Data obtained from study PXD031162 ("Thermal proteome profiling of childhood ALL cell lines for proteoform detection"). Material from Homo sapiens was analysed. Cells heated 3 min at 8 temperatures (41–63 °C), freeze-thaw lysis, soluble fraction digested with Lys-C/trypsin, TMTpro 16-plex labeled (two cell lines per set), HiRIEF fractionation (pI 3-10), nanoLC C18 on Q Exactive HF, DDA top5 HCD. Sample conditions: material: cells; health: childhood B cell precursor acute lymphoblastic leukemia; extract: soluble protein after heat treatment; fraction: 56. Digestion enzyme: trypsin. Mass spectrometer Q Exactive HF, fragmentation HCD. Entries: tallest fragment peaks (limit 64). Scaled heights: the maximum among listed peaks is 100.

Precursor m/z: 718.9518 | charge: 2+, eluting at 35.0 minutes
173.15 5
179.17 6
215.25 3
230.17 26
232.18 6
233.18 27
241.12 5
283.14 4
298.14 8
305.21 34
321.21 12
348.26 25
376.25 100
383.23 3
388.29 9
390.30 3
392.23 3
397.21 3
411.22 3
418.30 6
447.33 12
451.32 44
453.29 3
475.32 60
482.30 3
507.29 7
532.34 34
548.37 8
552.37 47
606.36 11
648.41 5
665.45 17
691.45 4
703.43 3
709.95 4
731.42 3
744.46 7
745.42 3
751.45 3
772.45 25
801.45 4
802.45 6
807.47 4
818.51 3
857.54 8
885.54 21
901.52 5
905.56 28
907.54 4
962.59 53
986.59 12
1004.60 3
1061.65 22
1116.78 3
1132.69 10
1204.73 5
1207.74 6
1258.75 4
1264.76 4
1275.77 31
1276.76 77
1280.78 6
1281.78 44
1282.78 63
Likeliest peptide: (+304.21)-AVGPE(+14.02)ITK(+304.21)
Estimated confidence: 0.90
Could also be: -
Molecular formula: C53[13C]14H115N11[15N]4O18 | Calculated mass: 1435.8896 Da | Mass error: -0.4 ppm | Matched intensity: 56% | Backbone bonds with an ion: 6 of 7 | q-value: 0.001 | Residues whose order the peaks leave open: P4-E5
Peak assignments:
241.12 internal PE(+14.02)
298.14 internal GPE(+14.02)
305.21 cleaved tag
348.26 a1
376.25 b1
397.21 internal VGPE(+14.02)
411.22 internal GPE(+14.02)I
447.33 a2
451.32 y1
453.29 y5^2+
475.32 b2
532.34 b3
552.37 y2
665.45 y3
709.95 p-18^2+
744.46 a5
772.45 b5
857.54 a6
885.54 b6
905.56 y5
962.59 y6
986.59 b7
1061.65 y7